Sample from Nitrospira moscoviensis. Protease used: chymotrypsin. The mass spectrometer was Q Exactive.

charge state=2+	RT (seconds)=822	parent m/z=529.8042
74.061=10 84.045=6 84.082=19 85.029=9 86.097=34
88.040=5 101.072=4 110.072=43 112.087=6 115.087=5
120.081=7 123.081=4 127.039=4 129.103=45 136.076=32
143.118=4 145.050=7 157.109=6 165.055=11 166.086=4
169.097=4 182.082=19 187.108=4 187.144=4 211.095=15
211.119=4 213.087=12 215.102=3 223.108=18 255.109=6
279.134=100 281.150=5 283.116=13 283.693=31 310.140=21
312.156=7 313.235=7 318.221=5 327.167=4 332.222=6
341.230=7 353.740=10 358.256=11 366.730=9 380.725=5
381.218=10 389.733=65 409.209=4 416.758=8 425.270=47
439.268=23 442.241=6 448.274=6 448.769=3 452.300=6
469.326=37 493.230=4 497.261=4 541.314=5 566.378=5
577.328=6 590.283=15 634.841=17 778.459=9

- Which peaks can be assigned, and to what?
  182.082: y1
281.150: y2
493.230: y4
590.283: y5
341.230: b3
469.326: b4
566.378: b5
283.693: b5²⁺
332.222: b6²⁺
778.459: b7
389.733: b7²⁺
439.268: b8²⁺
211.119: b2-NH3
452.300: b4-NH3
380.725: b7-H2O²⁺
381.218: b7-NH3²⁺
313.235: a3
310.140: internal PPD
312.156: internal PDV
409.209: internal PPDV
84.082: K-NH3 immonium
86.097: L/I immonium
88.040: D immonium
112.087: R-NH3 immonium
136.076: Y immonium

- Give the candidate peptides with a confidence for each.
  #1 RAIKPPDVY - 99%

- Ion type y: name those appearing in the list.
  y1, y2, y4 and y5.

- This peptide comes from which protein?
  Large ribosomal subunit protein uL6 (rplF, A0A0K2G9V7), residues 149 to 157.

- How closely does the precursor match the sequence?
  From the calculated m/z, 529.8033, an error of +1.7 ppm follows.